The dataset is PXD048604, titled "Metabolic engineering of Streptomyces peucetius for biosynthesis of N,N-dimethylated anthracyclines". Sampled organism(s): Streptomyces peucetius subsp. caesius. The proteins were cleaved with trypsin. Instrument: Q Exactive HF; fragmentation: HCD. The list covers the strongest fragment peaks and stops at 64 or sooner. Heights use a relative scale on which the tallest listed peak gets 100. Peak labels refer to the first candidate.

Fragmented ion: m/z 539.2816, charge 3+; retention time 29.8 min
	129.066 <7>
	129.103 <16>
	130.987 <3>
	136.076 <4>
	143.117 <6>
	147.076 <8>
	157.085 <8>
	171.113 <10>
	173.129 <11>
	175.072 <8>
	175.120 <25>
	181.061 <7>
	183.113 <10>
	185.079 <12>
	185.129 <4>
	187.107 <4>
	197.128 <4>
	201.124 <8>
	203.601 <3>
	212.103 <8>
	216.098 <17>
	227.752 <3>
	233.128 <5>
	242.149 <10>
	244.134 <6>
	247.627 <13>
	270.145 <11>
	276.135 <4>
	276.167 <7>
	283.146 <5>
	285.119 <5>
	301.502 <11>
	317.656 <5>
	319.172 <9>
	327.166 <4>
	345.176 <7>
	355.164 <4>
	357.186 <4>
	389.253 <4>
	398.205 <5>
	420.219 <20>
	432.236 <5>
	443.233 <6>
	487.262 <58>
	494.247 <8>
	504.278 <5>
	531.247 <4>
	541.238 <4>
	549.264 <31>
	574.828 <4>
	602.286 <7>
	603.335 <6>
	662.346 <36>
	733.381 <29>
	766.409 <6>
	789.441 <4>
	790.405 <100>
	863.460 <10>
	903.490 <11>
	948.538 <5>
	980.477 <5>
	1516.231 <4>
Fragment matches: y_1 = 175.120; b_4++ = 247.627; y_7 = 863.460; b_4 = 494.247; y_2 = 276.167; y_6 = 766.409; b_5++ = 283.146; y_7++ = 432.236; y_4 = 504.278; b_6-H2O++ = 317.656; y_3 = 389.253; Y immonium = 136.076; b_3 = 357.186
Best match: RAEHASTPYVDLTR (confident)
Chemical formula: C69H110N22O23; Error: +7.1 ppm; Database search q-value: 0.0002; Measured neutral mass: 1614.823 Da